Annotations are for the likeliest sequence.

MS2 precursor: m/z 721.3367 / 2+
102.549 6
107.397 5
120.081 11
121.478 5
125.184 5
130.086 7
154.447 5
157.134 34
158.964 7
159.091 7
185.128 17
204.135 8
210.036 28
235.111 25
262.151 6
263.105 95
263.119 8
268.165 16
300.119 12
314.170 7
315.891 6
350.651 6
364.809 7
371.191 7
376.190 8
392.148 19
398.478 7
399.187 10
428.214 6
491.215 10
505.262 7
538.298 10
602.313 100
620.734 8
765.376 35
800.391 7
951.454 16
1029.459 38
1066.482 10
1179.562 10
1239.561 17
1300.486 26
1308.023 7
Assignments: y6+ (602.313) | b2+ (263.105) | y7+ (765.376) | a2+ (235.111) | internal M(+31.99)ID (392.148) | y8+ (951.454) | internal PSD (300.119) | internal PSDV (399.187) | y9+ (1066.482) | b4+ (491.215) | y10+ (1179.562) | b3+ (376.190) | y2+ (204.135) | immonium W (159.091) | y1-NH3+ (130.086) | y5+ (505.262)
Top candidate: VM(+31.99)IDWYPSDVGK
Assignment confidence: fairly confident
Modifications: dioxidation on M2
Chemical formula: C65H96N14O21S
Calculated monoisotopic mass: 1440.6595 Da
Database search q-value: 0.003
Protein: Peptide/opine/nickel ABC uptake transporter, substrate-binding protein (NCAV_0776, A0A2K5AQR5)
Taxon: Candidatus Nitrosocaldus

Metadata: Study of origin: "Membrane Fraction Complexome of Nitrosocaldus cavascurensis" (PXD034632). The specimen is from Candidatus Nitrosocaldus cavascurensis. Experimental condition: material: cell membrane fraction; medium: freshwater medium with 1 mM ammonium chloride and 1 mM pyruvate; setting: bioreactor batch culture at 68 °C, pH 7.0; extract: n-dodecyl-beta-D-maltoside solubilized membrane proteins, blue-native PAGE gel bands. The digestion used trypsin. Spectra from Q Exactive HF. Fragment peaks have been charge-reduced to 1+ wherever their charge could be determined.